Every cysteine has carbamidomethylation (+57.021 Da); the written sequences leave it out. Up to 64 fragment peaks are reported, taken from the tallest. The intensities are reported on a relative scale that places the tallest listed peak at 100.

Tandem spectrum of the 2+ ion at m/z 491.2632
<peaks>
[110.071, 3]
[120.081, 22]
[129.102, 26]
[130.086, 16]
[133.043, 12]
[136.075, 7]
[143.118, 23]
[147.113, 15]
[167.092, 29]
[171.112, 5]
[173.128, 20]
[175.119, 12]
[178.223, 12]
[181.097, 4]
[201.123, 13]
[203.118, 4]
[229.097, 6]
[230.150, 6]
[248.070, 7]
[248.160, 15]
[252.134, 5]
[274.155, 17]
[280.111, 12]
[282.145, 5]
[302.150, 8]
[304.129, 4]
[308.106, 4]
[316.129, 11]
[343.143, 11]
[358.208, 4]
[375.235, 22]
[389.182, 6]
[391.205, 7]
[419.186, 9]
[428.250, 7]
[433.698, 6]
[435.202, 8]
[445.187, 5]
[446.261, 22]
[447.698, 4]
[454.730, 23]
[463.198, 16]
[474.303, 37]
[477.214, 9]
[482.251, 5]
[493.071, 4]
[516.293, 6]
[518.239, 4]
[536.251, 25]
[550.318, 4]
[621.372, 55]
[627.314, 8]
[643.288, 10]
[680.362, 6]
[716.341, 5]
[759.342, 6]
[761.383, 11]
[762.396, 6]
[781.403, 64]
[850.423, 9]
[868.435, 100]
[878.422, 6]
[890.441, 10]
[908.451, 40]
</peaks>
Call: ISCFVTVR, 99%
Modifications: only the fixed ones | Explained intensity: 46% | Bond coverage: 6 of 7 | Observed mass: 980.512 Da | Residues the ladder does not order: T6-V7
Fragment matches:
y7: 868.435
y6: 781.403
y5: 621.372
y4: 474.303
imm(F): 120.081
y3: 375.235
a2: 173.128
b2: 201.123
y1: 175.119
int CF-CO: 280.111
imm(C(cam)): 133.043
b3-H2O: 343.143
y7-H2O: 850.423
int SC: 248.070
y6++: 391.205
int CF: 308.106
y3-NH3: 358.208

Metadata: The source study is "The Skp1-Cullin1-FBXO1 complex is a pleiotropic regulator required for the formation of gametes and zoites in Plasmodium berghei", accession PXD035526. organism=Plasmodium berghei anka. Sample details: strain: ANKA; extract: anti-HA co-immunoprecipitation.